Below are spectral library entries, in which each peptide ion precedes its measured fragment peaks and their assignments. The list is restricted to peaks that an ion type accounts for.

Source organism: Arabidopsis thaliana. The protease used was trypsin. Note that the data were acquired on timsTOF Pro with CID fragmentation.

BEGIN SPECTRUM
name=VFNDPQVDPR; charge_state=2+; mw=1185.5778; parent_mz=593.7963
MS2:
219.152 ... 3 = a2
247.144 ... 3 = b2
272.176 ... 37 = y2
325.190 ... 3 = internal-PQV
361.189 ... 3 = b3
440.221 ... 18 = internal-DPQV
458.210 ... 3 = b4-H2O
459.187 ... 3 = b4-NH3
476.220 ... 9 = b4
555.254 ... 3 = b5-H2O
585.294 ... 3 = parent-NH3++
614.336 ... 6 = y5
694.352 ... 4 = y6-NH3
701.332 ... 4 = b6
711.386 ... 100 = y6
800.387 ... 3 = b7
826.415 ... 19 = y7
923.437 ... 3 = y8-NH3
940.468 ... 43 = y8
1087.549 ... 9 = y9
END SPECTRUM
Match confidence: firm

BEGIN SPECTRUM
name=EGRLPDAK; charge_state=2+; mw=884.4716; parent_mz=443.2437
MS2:
218.154 ... 8 = y2
315.178 ... 3 = a3
343.176 ... 7 = b3
428.267 ... 7 = a4
430.238 ... 7 = y4
438.249 ... 13 = b4-H2O
456.256 ... 2 = b4
525.307 ... 3 = y5-H2O
553.322 ... 2 = b5
650.334 ... 12 = b6-H2O
668.346 ... 100 = b6
739.388 ... 11 = b7
756.439 ... 3 = y7
885.489 ... 14 = parent
END SPECTRUM
Match confidence: good